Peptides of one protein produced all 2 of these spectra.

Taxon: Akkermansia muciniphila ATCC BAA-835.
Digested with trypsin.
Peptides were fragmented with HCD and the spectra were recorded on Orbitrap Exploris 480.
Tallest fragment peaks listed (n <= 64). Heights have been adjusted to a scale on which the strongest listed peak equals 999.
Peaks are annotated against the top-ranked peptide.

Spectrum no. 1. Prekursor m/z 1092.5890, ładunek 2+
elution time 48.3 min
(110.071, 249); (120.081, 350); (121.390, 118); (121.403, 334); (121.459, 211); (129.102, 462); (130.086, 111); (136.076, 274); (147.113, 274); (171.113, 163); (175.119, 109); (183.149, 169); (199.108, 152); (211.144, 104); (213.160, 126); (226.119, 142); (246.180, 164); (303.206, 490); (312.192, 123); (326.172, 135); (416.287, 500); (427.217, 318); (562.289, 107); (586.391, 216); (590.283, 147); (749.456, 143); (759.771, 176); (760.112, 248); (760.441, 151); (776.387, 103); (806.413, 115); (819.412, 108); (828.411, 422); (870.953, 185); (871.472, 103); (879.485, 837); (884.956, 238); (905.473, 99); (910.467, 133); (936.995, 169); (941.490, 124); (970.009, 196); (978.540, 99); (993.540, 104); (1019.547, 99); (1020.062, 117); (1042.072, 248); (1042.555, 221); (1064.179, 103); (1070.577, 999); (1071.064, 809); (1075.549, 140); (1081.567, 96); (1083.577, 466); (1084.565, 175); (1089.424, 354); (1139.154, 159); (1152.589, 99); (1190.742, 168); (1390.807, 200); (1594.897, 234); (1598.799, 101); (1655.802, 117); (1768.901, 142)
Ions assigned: 120.081 imm(F), 129.102 y(1)-H2O, 130.086 y(1)-NH3, 136.076 imm(Y), 147.113 y(1), 171.113 a(2), 183.149 int. PI-CO, 199.108 b(2), 211.144 int. PI, 246.180 y(2), 303.206 y(3), 312.192 b(3), 326.172 int. PID, 416.287 y(4), 427.217 b(4), 562.289 a(5), 586.391 y(6), 590.283 b(5), 749.456 y(7), 760.441 y(14)-H2O(2+), 819.412 b(15)-H2O(2+), 828.411 b(15)(2+), 870.953 y(16)-NH3(2+), 879.485 y(16)(2+), 884.956 b(16)(2+), 936.995 y(17)(2+), 941.490 b(17)(2+), 970.009 b(18)(2+), 993.540 y(18)(2+), 1019.547 b(19)(2+), 1042.072 y(19)(2+), 1083.577 parent-H2O(2+), 1190.742 y(11), 1390.807 y(13), 1594.897 y(15), 1598.799 b(14), 1655.802 b(15), 1768.901 b(16)
Putative peptide: TPIDYGFAEARTLYGIIGVK
Match confidence: firm
Other possibilities: n/a

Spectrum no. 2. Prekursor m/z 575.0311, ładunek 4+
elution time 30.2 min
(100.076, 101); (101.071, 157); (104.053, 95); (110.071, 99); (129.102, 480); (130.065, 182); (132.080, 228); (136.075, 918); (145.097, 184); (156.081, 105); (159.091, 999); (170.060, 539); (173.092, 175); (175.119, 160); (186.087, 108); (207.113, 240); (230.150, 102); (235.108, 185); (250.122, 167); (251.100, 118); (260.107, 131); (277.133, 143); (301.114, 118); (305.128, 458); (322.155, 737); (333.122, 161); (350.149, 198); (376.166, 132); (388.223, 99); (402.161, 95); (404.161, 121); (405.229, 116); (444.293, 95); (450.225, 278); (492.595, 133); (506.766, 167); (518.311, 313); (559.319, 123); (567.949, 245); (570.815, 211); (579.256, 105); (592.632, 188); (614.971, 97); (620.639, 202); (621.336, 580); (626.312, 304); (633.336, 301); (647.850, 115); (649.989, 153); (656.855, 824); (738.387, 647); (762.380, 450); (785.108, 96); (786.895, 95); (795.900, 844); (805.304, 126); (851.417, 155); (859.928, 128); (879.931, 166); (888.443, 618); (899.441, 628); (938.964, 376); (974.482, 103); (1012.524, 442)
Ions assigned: 101.071 imm(Q), 104.053 imm(M), 110.071 imm(H), 136.075 imm(Y), 145.097 int. AT-CO, 159.091 imm(W), 173.092 int. AT, 175.119 y(1), 186.087 int. GQ, 207.113 int. YA-CO, 230.150 int. TK, 235.108 int. YA, 301.114 int. GQD, 322.155 a(2), 350.149 b(2), 402.161 int. TGQD, 405.229 y(3), 450.225 y(7)(2+), 492.595 y(12)(3+), 506.766 y(8)(2+), 518.311 y(4), 570.815 y(9)(2+), 579.256 b(5), 592.632 y(15)(3+), 621.336 y(10)(2+), 626.312 y(16)(3+), 633.336 y(5), 647.850 y(11)-H2O(2+), 649.989 y(17)(3+), 656.855 y(11)(2+), 738.387 y(12)(2+), 762.380 y(6), 786.895 y(13)-H2O(2+), 795.900 y(13)(2+), 851.417 y(14)-NH3(2+), 859.928 y(14)(2+), 879.931 y(15)-NH3(2+), 888.443 y(15)(2+), 899.441 y(7), 938.964 y(16)(2+), 974.482 y(17)(2+), 1012.524 y(8)
Putative peptide: WYATGQDYATKLHEDLVMR
Match confidence: firm
Other possibilities: n/a

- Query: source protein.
  Small ribosomal subunit protein uS3 (rpsC, B2UMT3).

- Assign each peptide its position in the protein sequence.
  WYATGQDYATKLHEDLVMR (22-40), TPIDYGFAEARTLYGIIGVK (182-201).

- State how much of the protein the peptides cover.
  39 of 229 residues (17%).